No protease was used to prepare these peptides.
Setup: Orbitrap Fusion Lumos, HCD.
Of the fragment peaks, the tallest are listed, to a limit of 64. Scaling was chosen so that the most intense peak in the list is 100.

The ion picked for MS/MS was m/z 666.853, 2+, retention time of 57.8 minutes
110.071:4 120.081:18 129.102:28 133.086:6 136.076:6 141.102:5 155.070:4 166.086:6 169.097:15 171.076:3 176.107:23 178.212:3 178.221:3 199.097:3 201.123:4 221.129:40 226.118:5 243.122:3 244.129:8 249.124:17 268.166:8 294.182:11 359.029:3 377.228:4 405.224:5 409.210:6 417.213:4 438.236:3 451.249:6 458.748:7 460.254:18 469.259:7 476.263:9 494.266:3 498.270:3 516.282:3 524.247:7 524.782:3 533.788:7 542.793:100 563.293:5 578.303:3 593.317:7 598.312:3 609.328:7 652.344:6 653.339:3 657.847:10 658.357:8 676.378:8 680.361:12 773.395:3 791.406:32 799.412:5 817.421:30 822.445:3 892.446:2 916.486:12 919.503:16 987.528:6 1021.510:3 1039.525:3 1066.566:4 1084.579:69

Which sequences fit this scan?
FTPAVHASLDKF
Match confidence: 0.99

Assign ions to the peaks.
Imm-H (110.071) | Imm-F (120.081) | PA-CO internal (141.102) | y1 (166.086) | PA internal (169.097) | SL internal (201.123) | a2 (221.129) | DK internal (244.129) | b2 (249.124) | PAV internal (268.166) | y2 (294.182) | PAVH internal (405.224) | y3 (409.210) | b4 (417.213) | y8 2+ (458.748) | PAVHA internal (476.263) | y9 2+ (494.266) | b5-H2O (498.270) | b5 (516.282) | y10-H2O 2+ (533.788) | y10 2+ (542.793) | PAVHAS internal (563.293) | y11 2+ (593.317) | y5 (609.328) | b6 (653.339) | precursor-H2O 2+ (657.847) | y6 (680.361) | y7-H2O (799.412) | y7 (817.421) | y8 (916.486) | y9 (987.528) | b10-H2O (1021.510) | b10 (1039.525) | y10-H2O (1066.566) | y10 (1084.579)

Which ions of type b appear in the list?
b2, b4, b5, b6 and b10.